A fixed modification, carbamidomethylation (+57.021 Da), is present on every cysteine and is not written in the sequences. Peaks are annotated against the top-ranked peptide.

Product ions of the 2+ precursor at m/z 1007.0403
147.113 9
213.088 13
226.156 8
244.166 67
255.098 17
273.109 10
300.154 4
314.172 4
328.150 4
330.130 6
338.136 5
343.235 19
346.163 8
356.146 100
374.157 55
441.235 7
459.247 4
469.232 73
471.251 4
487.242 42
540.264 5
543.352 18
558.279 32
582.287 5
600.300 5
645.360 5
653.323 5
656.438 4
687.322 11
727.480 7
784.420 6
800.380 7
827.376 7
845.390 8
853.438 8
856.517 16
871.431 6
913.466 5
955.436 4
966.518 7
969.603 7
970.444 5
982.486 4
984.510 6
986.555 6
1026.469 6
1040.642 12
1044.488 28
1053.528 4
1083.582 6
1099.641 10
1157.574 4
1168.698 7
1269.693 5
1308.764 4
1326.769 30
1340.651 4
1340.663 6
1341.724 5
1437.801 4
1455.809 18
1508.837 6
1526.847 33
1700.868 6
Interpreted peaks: 147.11: y1, 226.16: y2-H2O, 244.17: y2, 255.10: b2-H2O, 273.11: b2, 314.17: internal IAE, 343.24: y3, 346.16: a3, 356.15: b3-H2O, 374.16: b3, 459.25: a4, 469.23: b4-H2O, 487.24: b4, 540.26: b5-H2O, 543.35: y5, 558.28: b5, 656.44: y6, 687.32: b6, 727.48: y7, 827.38: b8-H2O, 845.39: b8, 856.52: y8, 955.44: b9-H2O, 969.60: y9, 1026.47: b10-H2O, 1040.64: y10, 1044.49: b10, 1157.57: b11, 1168.70: y11, 1308.76: y13-H2O, 1326.77: y13, 1437.80: y14-H2O, 1455.81: y14, 1508.84: y15-H2O, 1526.85: y15
Suggested sequence: (ac)-TETIAEGTQAIEALSLVPK
Probability correct: 0.99
Formula: C88H149N21O32
Precursor error: -0.8 ppm
Bonds covered: 15 of 18
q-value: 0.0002
Protein's organism: Streptomyces rimosus
Neutral mass: 2012.066 Da

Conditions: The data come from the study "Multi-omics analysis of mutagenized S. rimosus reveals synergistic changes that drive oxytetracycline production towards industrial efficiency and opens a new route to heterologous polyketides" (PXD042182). Material from Streptomyces rimosus subsp. rimosus was analysed. The protease used was trypsin. The spectra were recorded on Q Exactive HF. Fragments with a clear isotope pattern were recalculated as singly charged ions.